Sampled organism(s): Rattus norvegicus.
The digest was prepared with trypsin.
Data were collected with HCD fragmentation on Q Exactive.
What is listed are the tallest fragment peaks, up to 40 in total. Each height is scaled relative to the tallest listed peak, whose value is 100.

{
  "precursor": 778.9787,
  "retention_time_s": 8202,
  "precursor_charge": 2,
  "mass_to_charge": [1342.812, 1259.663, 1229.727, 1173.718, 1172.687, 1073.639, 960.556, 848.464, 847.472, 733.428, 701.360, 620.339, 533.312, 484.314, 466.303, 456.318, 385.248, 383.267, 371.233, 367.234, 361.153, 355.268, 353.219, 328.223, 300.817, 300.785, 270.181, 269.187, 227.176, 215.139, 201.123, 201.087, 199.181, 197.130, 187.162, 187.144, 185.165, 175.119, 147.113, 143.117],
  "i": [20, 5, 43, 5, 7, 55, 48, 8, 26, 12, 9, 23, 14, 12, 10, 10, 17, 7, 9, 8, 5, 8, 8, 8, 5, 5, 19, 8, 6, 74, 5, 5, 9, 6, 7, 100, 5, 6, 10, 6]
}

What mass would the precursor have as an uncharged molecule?
That works out to 1555.943 Da: (m/z − 1.00728) × 2.

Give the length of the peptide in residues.
Peptide length = 14 residues.

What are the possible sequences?
TLLGVILNISC[Carbamidomethyl]LLK 99%

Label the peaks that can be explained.
a2 = 187.14; b2 = 215.14; y9 = 1073.64; y8 = 960.56; y11 = 1229.73; y7 = 847.47; y5 = 620.34; y12 = 1342.81; int. LGV = 270.18; b4 = 385.25; y4 = 533.31; y6 = 733.43; b5 = 484.31; y1 = 147.11; b5-H2O = 466.30; a5 = 456.32; int. LL-CO = 199.18; b3 = 328.22; b4-H2O = 367.23; y3-H2O = 355.27; int. LLGV = 383.27; b2-H2O = 197.13; int. LL = 227.18; int. IS = 201.12; int. ISC[Carbamidomethyl] = 361.15

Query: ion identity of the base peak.
Peak at m/z 187.144, assigned a2: the first 2 residues (TL), charge 1+, minus CO.

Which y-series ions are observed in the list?
y1, y4, y5, y6, y7, y8, y9, y11 and y12.

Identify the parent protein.
Ubiquitin conjugation factor E4 A (Ube4a, Q6P7A2), residues 328 to 341.

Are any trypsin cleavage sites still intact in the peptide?
Count: 0.